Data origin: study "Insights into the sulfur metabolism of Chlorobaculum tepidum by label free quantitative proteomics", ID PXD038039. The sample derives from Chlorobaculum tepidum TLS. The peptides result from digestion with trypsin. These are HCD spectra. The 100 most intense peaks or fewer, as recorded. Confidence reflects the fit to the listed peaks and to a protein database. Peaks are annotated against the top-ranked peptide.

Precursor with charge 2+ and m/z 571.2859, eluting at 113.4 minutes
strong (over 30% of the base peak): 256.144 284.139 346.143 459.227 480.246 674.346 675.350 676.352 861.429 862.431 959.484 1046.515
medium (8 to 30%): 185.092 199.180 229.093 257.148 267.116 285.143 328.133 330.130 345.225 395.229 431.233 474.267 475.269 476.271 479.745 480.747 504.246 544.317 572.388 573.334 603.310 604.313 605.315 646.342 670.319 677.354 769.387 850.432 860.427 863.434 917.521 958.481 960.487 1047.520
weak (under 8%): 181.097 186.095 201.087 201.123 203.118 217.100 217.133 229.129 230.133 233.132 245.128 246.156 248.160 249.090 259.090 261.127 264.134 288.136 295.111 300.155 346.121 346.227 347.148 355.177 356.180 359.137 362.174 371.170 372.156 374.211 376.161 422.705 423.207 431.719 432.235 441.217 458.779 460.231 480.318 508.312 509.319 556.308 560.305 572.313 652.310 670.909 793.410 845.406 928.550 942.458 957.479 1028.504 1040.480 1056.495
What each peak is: 246.156 y2, 345.225 y3, 474.267 y4, 603.310 y5, 674.346 y6, 860.427 y7, 957.479 y8, 185.092 b2, 229.129 y2-NH3, 264.134 b3-H2O, 186.095 b2 isotope
What it could be:
* PSPWAEEVAR (fairly high)
Mods: none
Molecular formula: C51H76N14O16
Precursor mass error: +0.8 ppm
Backbone bonds with an ion: 7 of 9
Protein match: Thioredoxin (CT1215, Q8KD40)
Location: 107-116
Neutral mass: 1140.557 Da
Residues whose order the peaks leave open: P1-S2, A9-R10